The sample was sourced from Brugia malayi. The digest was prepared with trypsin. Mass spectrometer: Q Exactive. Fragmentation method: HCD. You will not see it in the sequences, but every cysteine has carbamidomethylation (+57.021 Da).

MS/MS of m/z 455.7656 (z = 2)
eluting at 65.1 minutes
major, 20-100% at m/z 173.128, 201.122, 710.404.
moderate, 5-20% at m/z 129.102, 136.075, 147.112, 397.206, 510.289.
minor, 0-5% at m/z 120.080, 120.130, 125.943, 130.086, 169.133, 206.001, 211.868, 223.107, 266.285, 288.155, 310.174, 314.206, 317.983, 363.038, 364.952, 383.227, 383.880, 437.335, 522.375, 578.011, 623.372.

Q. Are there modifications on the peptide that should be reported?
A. No.

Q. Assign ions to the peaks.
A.
147.112,y1
310.174,y2
397.206,y3
510.289,y4
623.372,y5
710.404,y6
201.122,b2
288.155,b3
129.102,y1-18
130.086,y1-17
383.227,b4-18
173.128,a2
314.206,LSL internal
136.075,immonium Y

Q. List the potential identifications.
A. SLSLLSYK
Posterior probability: 99%

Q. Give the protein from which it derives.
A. BMA-DDB-1, isoform e (Bma-ddb-1, A0A1P6C4B3), residues 929 to 936 (not unique: other genes encoding it, 1).

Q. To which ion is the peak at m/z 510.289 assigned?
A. That's y4 at m/z 510.289, in other words the last 4 residues (LSYK), charge 1+.

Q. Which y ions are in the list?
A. y1, y2, y3, y4, y5 and y6.